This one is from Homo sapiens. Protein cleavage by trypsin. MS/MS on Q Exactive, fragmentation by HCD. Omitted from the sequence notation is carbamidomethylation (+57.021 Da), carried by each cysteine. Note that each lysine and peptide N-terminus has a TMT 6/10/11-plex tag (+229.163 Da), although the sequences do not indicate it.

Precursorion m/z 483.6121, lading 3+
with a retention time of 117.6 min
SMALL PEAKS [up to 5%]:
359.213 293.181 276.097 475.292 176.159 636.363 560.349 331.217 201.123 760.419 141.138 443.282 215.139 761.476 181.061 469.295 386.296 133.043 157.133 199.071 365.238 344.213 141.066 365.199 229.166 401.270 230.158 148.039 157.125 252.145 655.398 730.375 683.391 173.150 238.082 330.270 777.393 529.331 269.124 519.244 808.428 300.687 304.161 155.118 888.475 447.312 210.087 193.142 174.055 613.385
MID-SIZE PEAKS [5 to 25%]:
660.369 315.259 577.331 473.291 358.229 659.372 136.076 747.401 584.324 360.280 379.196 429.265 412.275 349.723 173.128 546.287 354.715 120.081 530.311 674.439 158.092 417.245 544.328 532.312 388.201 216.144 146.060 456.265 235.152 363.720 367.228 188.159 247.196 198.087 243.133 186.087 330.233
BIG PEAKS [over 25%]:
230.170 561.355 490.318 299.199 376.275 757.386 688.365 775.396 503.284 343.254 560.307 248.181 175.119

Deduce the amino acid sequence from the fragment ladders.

The precursor ion at m/z 483.6121 carries charge 3+, so its neutral mass is 1447.814 Da.

y series, read from the C-terminus, beginning at water plus a proton (19.018):
y1 376.275: +357.257 = K(+229.16)
y2 490.318: +114.043 = N
y3 561.355: +71.037 = A
y4 674.439: +113.084 = L/I
y5 761.476: +87.037 = S
From the final y ion to the full peptide (MH+): 687.35 = an open gap

b ladder as read from the N-terminus, with a proton (1.007) as the base:
b1 343.254: +342.247 = L/I with the terminal +229.16
b2 503.284: +160.030 = C(+57.02)
b3 560.307: +57.023 = G
b4 688.365: +128.058 = Q
b5 775.396: +87.031 = S
b6 888.475: +113.079 = L/I
The whole peptide (MH+ - H2O) lies 542.34 above the last b ion, matching an open gap

Match: ICGQSLANK, calculated mass 1447.822 Da. Note that the steps do not separate L from I.

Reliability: 0.90
Peak annotations:
133.043 → immonium C(cam)
158.092 → internal GQ-CO
173.128 → internal SL-CO
186.087 → internal GQ
201.123 → internal SL
230.170 → tag ion
315.259 → a1+
343.254 → b1+
376.275 → y1+
473.291 → y2-NH3+
475.292 → a2+
490.318 → y2+
503.284 → b2+
532.312 → a3+
544.328 → y3-NH3+
560.307 → b3+
561.355 → y3+
660.369 → a4+
674.439 → y4+
688.365 → b4+
747.401 → a5+
757.386 → b5-H2O+
761.476 → y5+
775.396 → b5+
888.475 → b6+